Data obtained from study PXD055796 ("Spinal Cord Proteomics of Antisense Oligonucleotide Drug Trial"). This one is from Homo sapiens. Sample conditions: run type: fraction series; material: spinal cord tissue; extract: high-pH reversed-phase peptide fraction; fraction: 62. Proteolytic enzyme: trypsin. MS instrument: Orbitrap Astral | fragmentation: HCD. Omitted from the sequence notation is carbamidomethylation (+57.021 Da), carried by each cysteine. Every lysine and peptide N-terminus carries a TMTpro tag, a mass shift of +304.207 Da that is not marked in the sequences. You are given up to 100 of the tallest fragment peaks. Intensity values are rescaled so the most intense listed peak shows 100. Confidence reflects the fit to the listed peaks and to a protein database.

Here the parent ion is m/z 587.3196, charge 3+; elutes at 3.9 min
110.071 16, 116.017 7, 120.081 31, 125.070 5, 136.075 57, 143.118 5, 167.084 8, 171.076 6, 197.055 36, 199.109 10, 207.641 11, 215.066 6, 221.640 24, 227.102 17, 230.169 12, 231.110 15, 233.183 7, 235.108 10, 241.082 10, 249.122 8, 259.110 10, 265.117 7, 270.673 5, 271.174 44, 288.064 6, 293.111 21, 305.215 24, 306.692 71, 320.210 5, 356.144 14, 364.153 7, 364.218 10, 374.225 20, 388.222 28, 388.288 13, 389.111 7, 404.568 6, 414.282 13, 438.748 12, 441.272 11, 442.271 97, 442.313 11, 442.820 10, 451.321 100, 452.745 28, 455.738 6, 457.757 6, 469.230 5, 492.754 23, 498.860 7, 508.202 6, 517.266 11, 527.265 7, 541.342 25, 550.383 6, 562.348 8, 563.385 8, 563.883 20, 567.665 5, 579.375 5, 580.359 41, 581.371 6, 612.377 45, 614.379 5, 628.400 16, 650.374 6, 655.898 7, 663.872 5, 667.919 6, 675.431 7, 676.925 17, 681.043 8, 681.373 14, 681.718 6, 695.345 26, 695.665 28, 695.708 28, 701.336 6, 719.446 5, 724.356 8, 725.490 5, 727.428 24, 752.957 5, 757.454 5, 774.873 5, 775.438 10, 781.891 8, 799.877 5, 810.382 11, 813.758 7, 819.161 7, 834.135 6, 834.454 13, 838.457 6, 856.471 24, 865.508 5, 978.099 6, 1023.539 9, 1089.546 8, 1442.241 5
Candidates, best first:
1. HVAYEEFEK, 99%
Modifications: only the fixed ones
Error: -3.9 ppm
Explained intensity: 51%
Bonds covered: 8 of 8
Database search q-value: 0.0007
Protein's organism: Homo sapiens
Assigned peaks: y1+ (451.321); y2+ (580.359); y3+ (727.428); y3++ (364.218); y4+ (856.471); b1+ (442.271); b1++ (221.640); b2+ (541.342); b2++ (271.174); b3+ (612.377); b3++ (306.692); b4+ (775.438); b4++ (388.222); b5++ (452.745); b6++ (517.266); y2-H2O+ (562.348); y4-H2O+ (838.457); int AY (235.108); int YE-CO (265.117); int YE (293.111); imm(H) (110.071); imm(F) (120.081); imm(Y) (136.075); cleaved tag (305.215)